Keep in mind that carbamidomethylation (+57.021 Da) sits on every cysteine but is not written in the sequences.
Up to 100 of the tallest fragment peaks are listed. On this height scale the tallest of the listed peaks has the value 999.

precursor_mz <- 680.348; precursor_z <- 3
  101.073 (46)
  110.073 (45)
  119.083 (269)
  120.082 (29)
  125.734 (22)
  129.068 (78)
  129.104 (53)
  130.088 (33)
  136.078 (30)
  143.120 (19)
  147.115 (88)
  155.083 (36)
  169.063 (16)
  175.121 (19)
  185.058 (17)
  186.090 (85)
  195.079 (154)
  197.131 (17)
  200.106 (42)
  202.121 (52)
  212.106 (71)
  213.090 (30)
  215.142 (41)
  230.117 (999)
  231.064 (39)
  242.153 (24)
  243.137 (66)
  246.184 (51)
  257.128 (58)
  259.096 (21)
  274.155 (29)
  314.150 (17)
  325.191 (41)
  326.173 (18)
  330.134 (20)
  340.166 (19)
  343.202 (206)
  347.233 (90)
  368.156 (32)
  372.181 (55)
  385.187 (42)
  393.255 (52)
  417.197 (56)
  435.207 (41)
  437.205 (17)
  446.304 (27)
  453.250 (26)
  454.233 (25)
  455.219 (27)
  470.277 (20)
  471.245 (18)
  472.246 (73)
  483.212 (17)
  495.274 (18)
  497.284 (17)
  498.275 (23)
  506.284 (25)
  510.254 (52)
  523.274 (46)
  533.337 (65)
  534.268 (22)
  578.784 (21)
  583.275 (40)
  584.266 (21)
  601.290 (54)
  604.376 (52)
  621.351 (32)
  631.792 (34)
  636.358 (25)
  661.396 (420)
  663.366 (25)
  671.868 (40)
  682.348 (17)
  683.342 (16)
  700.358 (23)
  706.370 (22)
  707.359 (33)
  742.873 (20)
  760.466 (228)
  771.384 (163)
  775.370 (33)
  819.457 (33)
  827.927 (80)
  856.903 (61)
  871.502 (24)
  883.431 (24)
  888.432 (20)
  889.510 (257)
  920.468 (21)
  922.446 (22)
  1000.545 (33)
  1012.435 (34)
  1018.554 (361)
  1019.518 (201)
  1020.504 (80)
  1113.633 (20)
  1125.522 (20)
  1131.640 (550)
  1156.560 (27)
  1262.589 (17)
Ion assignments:
mz,ion
147.115,y(1)
922.446,y(7)
510.254,y(8)++
1156.560,y(9)
578.784,y(9)++
707.359,y(12)++
742.873,y(13)++
771.384,y(14)++
827.927,y(15)++
920.468,y(17)++
129.068,b(2)
200.106,b(3)
257.128,b(4)
385.187,b(5)
498.275,b(6)
129.104,y(1)-H2O
130.088,y(1)-NH3
101.073,a(2)
470.277,a(6)
110.073,H immonium
120.082,F immonium
Match: AGAGQIGAGTVHPPIECFEK [confident]
Mods: only the fixed ones | Matched intensity: 14% | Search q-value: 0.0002 | Organism: Carnobacterium maltaromaticum | Neutral mass: 2038.022 Da | Order not fixed by the main ion series: A1-G2, G9-V11, P14-E19

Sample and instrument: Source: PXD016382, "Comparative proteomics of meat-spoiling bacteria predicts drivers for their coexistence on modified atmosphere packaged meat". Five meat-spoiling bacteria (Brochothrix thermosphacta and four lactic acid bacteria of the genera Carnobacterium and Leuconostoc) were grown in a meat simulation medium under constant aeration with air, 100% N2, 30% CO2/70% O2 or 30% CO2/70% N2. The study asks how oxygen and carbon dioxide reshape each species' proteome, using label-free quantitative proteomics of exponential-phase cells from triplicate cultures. Recorded for this sample: material: bacterial cells; medium: meat simulation medium; time: exponential growth phase. Protein cleavage by trypsin. How were the spectra acquired? On Q Exactive HF-X, using HCD.